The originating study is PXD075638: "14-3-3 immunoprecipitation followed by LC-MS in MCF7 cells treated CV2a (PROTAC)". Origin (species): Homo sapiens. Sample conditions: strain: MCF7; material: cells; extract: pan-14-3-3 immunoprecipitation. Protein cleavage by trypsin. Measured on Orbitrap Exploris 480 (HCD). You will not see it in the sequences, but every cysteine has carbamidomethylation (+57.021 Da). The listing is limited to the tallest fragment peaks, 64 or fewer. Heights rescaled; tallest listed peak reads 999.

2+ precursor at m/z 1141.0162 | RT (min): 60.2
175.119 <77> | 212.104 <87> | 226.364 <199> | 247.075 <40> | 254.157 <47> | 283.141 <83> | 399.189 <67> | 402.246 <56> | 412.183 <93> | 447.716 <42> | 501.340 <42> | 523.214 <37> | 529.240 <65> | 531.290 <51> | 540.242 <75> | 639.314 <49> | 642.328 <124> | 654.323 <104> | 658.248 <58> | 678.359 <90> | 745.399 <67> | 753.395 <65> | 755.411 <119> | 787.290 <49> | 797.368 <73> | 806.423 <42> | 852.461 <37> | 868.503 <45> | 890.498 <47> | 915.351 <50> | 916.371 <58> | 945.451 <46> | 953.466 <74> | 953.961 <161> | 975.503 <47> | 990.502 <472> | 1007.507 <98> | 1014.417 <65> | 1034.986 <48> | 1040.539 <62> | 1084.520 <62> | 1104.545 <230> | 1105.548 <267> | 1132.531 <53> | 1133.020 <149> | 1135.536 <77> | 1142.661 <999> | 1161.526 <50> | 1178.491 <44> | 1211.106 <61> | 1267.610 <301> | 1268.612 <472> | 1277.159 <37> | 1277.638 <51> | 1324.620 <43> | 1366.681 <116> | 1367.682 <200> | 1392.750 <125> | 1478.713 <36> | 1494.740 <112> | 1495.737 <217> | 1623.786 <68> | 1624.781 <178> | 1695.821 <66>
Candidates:
#1 MDEPNAEQVYNPSQFENLR	high
Modified residues: none | Formula: C97H145N27O35S | Bonds covered: 13 of 18 | From protein: Isoform 5 of Synaptotagmin-like protein 2 (SYTL2, Q9HCH5-7) | Species: Homo sapiens
Annotated peaks: y(1) at 175.119; b(2) at 247.075; int(PNA) at 283.141; y(3) at 402.246; int(EPNA) at 412.183; y(4) at 531.290; int(PNAEQ) at 540.242; int(PNAEQV) at 639.314; b(6) at 658.248; y(5) at 678.359; b(7) at 787.290; y(6) at 806.423; b(8) at 915.351; y(16)++ at 953.466; y(16)++ isotope at 953.961; y(8) at 990.502; b(9) at 1014.417; y(9) at 1104.545; y(9) isotope at 1105.548; y(10) at 1267.610; y(11) at 1366.681; y(12) at 1494.740; y(13) at 1623.786